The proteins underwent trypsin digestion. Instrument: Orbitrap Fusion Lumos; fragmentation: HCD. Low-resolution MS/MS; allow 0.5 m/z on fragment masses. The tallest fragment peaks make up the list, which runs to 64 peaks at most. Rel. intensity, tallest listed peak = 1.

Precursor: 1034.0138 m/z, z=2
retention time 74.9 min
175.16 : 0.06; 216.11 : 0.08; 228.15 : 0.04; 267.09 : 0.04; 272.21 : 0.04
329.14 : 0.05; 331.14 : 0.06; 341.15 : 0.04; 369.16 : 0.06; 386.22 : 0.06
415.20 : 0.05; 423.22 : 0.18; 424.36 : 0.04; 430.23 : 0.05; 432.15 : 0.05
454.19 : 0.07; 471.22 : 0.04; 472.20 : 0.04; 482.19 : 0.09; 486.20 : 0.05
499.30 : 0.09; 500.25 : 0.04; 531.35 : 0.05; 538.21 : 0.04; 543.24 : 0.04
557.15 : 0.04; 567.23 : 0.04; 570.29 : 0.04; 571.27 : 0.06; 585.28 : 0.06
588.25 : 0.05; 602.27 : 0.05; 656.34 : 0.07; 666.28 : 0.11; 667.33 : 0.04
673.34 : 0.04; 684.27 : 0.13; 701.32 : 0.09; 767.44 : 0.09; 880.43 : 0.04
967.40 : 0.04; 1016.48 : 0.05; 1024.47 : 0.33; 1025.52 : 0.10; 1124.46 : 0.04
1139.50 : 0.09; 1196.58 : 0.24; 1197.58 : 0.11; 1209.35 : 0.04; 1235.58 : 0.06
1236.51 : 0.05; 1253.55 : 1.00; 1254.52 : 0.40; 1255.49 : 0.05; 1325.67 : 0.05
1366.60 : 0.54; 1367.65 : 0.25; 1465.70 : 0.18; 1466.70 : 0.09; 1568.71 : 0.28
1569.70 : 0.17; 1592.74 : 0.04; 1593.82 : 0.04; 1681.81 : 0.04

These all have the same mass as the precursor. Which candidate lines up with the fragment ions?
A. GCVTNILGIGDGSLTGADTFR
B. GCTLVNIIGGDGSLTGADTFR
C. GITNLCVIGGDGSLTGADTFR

Choice C, GITNLCVIGGDGSLTGADTFR.

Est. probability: 0.99
Fragment ions: y13 at 1253.55; y14 at 1366.60; y13 isotope at 1254.52; y10 at 1024.47; y16 at 1568.71; y14 isotope at 1367.65; y12 at 1196.58; y3 at 423.22; y15 at 1465.70; y16 isotope at 1569.70; b7-NH3 at 684.27; y6 at 666.28; y12 isotope at 1197.58; y15 isotope at 1466.70; b5-NH3 at 482.19; b5 at 499.30; y7 at 767.44; y11 at 1139.50; b7 at 701.32; y1 at 175.16; b6-NH3 at 585.28; b4 at 386.22; y13-H2O at 1235.58; b4-NH3 at 369.16; b6 at 602.27; y11 2+ at 570.29; y8 at 880.43; y6 isotope at 667.33; y4 at 538.21; a7 at 673.34; y9 at 967.40; a5 at 471.22; y3 isotope at 424.36; y17 at 1681.81; b3 at 272.21